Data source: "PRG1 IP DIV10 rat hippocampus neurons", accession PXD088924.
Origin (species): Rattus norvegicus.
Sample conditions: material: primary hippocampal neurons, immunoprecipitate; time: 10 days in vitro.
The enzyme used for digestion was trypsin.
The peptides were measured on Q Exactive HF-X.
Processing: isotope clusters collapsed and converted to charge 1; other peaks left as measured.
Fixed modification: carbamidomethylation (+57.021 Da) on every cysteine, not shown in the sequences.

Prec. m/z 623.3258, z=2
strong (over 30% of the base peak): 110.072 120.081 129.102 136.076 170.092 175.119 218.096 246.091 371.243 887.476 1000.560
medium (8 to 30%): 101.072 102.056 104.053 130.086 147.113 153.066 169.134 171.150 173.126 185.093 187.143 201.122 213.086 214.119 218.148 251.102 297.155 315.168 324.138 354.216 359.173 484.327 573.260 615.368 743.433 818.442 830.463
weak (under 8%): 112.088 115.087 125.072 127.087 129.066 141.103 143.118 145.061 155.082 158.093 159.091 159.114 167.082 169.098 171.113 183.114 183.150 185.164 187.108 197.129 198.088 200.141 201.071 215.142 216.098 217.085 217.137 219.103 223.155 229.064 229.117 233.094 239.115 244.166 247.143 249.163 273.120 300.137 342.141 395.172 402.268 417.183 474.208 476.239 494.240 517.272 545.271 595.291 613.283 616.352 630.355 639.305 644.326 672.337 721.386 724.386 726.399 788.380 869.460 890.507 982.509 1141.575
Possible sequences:
#1 NMLGSQMLPVR | high
Calculated monoisotopic mass: 1244.6369 Da | Precursor error: +0.1 ppm | Explained intensity: 39% | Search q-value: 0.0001 | Organism: Rattus norvegicus | Precursor neutral mass: 1244.637 Da | Order taken from the database: N1-M2, P9-V10
Identified fragments: imm Q 101.07; imm M 104.05; imm R-NH3 112.09; y1-NH3 158.09; y1 175.12; a2 218.10; b2-NH3 229.06; b2 246.09; int(GSQ) 273.12; y3-NH3 354.22; b3 359.17; y3 371.24; y4 484.33; b6-H2O 613.28; y5 615.37; y6-NH3 726.40; y6 743.43; y7 830.46; y8-H2O 869.46; y8 887.48; y9 1000.56